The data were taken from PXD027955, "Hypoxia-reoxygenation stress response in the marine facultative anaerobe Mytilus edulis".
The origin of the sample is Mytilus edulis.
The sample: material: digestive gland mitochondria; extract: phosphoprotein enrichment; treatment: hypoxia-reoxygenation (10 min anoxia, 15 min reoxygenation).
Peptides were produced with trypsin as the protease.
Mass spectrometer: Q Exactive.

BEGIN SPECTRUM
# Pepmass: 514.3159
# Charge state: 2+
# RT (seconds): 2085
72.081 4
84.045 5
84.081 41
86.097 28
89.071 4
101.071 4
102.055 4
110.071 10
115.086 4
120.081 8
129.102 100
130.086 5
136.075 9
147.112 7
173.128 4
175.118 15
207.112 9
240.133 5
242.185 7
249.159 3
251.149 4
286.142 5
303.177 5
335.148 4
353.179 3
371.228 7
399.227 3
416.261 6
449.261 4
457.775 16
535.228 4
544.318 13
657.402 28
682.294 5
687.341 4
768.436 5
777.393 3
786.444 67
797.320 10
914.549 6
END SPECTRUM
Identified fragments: 175.118 [y1+], 303.177 [y2+], 416.261 [y3+], 544.318 [y4+], 657.402 [y5+], 786.444 [y6+], 457.775 [y7++], 242.185 [b2+], 371.228 [b3+], 768.436 [y6-H2O+], 449.261 [y7-NH3++], 84.045 [immonium E-H2O], 84.081 [immonium K-NH3], 86.097 [immonium L/I], 101.071 [immonium Q], 102.055 [immonium E]
Possible peptides:
  LKELQIQR | secure
Theoretical neutral mass: 1026.6186 Da
Precursor mass error: -1.3 ppm
Matched intensity: 53%
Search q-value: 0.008
Protein match: Small ribosomal subunit protein mS40 (MEDL_67571, A0A8S3VE35)
Protein positions: 166-173
Protein's organism: Mytilus edulis
Order not shown by the fragments: none